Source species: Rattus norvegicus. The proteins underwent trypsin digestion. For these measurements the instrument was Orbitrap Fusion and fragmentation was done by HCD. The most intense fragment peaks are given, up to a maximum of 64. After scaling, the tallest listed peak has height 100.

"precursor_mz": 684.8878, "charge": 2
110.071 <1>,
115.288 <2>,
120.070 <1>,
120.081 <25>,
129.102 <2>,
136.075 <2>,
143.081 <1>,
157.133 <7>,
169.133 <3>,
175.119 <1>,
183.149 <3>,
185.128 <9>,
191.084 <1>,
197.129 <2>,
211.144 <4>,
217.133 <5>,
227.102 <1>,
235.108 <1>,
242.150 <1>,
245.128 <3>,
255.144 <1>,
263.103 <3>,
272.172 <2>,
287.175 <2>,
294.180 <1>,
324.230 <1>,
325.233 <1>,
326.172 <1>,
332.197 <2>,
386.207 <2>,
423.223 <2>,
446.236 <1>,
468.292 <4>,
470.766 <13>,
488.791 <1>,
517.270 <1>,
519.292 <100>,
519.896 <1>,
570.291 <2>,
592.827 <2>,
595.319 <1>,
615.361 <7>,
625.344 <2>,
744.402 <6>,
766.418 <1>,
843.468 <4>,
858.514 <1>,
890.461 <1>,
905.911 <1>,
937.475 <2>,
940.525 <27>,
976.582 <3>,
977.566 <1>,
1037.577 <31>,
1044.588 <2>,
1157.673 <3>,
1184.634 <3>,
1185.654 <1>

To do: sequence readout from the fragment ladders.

Precursor record: m/z 684.8878 | charge 2+ | neutral mass 1367.761 Da.

The y series goes from the C-terminus, and its starting value is water plus a proton (19.018):
y1 175.119: +156.101 = R
y2 272.172: +97.053 = P
y4 468.292: +196.120 = a mass that would fit P + V
y5 615.361: +147.069 = F
y6 744.402: +129.041 = E
y7 843.468: +99.066 = V
y8 940.525: +97.057 = P
y9 1037.577: +97.052 = P
Step from the final y ion to the whole peptide (MH+): 331.19 = a gap, not read here

Series: b; read from: N-terminus; start: a proton (1.007):
b2 185.128: +184.121 = a mass that would fit A + L/I
b3 332.197: +147.069 = F

Together the steps give <184.121>FPPVEF<196.120>PR, with each open stretch written as its mass.

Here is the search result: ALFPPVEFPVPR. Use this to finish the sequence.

184.121 = AL (calculated 184.121)
196.120 = PV (calculated 196.121)
The peptide's calculated mass is 1367.760 Da.

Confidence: 0.99
Fragment annotation: imm. F 120.081; a2 157.133; int. PV-CO 169.133; y1 175.119; b2 185.128; int. PV 197.129; int. FP-CO 217.133; int. FP 245.128; y2-NH3 255.144; y2 272.172; int. PPV 294.180; int. PVE 326.172; b3 332.197; int. PPVE 423.223; y4 468.292; y8²⁺ 470.766; y9²⁺ 519.292; int. PPVEF 570.291; y10²⁺ 592.827; y5 615.361; y6 744.402; y7 843.468; y8 940.525; y9 1037.577